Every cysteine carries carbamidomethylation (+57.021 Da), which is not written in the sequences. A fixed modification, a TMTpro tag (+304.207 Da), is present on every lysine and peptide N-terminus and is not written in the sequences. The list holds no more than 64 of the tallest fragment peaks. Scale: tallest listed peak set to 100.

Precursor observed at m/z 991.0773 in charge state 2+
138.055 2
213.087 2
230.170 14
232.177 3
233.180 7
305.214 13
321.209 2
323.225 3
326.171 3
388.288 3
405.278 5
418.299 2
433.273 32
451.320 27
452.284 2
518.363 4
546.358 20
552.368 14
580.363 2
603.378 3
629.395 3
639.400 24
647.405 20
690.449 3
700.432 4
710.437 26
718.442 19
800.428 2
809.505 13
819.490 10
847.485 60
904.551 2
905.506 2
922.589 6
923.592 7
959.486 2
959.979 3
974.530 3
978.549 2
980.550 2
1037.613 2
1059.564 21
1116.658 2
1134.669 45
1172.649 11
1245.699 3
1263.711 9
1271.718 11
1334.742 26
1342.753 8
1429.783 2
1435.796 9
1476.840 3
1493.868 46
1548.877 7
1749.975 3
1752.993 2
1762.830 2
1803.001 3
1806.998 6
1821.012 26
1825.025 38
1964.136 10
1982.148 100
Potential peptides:
* QLTAEPDIVASTK (confidence 0.99)
Monoisotopic mass: 1980.1389 Da | Mass error: +0.6 ppm | Intensity explained: 60% | Backbone bonds with an ion: 12 of 12 | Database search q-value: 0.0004 | Taxon: Python bivittatus | Order not shown by the fragments: none
Peak labels: 451.32 y1 | 552.37 y2 | 639.40 y3 | 710.44 y4 | 809.51 y5 | 922.59 y6 | 1037.61 y7 | 1134.67 y8 | 1263.71 y9 | 1334.74 y10 | 1435.80 y11 | 1548.88 y12 | 433.27 b1 | 546.36 b2 | 647.41 b3 | 718.44 b4 | 847.49 b5 | 1059.56 b7 | 1172.65 b8 | 1271.72 b9 | 1342.75 b10 | 1429.78 b11 | 1116.66 y8-H2O | 1245.70 y9-H2O | 629.40 b3-H2O | 700.43 b4-H2O | 405.28 a1 | 518.36 a2 | 690.45 a4 | 819.49 a5 | 213.09 int(PD) | 326.17 int(PDI) | 305.21 whole tag

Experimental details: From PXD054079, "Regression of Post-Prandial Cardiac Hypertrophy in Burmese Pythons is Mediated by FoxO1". Sample origin: Python bivittatus. Sample details: material: heart ventricle tissue; mixed: pooled feeding timepoints (TMT multiplex). Digestion was done with trypsin. The data come from Q Exactive HF-X. The software merged each recognised isotope cluster into one peak at charge 1.